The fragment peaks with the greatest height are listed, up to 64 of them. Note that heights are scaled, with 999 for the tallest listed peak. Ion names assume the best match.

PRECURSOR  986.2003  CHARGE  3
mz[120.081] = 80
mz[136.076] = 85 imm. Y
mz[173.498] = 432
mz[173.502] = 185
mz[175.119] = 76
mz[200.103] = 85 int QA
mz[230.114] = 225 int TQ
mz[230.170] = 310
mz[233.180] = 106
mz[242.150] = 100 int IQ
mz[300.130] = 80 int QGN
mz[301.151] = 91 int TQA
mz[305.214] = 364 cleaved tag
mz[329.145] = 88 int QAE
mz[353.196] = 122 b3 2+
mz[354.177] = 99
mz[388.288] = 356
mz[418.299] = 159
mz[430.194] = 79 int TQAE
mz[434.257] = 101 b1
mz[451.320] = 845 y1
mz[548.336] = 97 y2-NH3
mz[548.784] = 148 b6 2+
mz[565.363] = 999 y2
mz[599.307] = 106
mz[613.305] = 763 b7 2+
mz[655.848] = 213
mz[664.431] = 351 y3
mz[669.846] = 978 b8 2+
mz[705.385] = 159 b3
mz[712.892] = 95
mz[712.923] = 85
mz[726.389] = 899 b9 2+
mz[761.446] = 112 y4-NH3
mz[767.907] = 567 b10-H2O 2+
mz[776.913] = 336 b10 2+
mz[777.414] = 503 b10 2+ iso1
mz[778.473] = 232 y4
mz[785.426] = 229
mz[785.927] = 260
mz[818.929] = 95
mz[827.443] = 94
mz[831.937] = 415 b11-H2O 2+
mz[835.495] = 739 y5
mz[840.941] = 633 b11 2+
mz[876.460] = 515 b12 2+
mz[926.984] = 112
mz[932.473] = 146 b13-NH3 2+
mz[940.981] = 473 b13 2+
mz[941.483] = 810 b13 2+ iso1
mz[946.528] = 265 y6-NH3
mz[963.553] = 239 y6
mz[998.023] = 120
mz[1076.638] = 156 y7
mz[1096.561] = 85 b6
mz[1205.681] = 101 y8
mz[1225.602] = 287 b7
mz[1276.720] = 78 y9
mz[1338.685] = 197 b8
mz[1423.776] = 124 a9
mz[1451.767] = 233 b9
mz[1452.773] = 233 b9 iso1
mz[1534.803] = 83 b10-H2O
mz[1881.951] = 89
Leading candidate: [TMTpro]-ERDVYEELLTQAEIQGNVNK[TMTpro]
Assignment confidence: near certain, 99%
PTMs: a TMTpro tag on the N-terminus and a TMTpro tag on K20
Monoisotopic mass: 2955.5799 Da
Precursor mass error: -0.3 ppm
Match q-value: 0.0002
Order not shown by the fragments: R2-D3, V4-E6

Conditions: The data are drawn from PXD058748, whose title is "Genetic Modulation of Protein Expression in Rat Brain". Sample from Rattus norvegicus. Brain proteomes of two parental rat strains and 29 HXB/BXH recombinant inbred strains were profiled by TMT-based proteomics to map genetic regulation of protein expression. Runs are fractions of pooled TMT-labelled samples, so individual strains are mixed within each run. Sample details: material: whole brain. Peptides were produced with trypsin as the protease. Recorded with HCD fragmentation (instrument: Orbitrap Fusion).